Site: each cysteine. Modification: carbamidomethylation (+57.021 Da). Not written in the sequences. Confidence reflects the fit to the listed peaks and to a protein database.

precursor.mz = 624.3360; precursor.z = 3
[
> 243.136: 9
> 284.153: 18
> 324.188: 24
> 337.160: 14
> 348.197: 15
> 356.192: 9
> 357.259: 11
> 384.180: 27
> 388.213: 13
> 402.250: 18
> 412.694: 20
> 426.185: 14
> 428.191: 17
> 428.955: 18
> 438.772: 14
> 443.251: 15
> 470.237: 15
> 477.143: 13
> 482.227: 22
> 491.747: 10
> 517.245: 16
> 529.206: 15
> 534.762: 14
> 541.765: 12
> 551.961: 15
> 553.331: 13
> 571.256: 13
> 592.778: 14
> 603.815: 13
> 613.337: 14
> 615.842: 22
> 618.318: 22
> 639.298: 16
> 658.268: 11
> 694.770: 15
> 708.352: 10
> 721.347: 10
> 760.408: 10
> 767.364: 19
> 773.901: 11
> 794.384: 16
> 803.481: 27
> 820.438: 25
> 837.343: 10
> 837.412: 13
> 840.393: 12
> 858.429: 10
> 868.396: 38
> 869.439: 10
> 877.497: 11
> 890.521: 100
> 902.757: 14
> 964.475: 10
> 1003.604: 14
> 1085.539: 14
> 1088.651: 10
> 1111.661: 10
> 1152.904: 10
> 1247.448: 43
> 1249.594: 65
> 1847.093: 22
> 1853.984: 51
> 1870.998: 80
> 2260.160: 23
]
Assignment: MQHLEQTLSK(+86.04)ELISK
Confidence: 0.30
Other contenders: MQHLEQTLSKELISK(+86.04) (confidence 0.10)
These differ only in where the modification sits.
Observed mass: 1869.986 Da
Ion assignments for the first candidate: y6 at 803.481; y6^2+ at 402.250; y7 at 890.521; y8 at 1003.604; b5 at 639.298; b6 at 767.364; b6^2+ at 384.180; b7 at 868.396; b9^2+ at 534.762; b7-NH3^2+ at 426.185; precursor at 1870.998; internal-ELIS at 443.251

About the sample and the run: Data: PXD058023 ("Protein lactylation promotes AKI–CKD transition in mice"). Material from Mus musculus was analysed. Sample details: material: kidney. Protein cleavage by trypsin. Note that the instrument was timsTOF Pro. Fragment peaks have been charge-reduced to 1+ wherever their charge could be determined.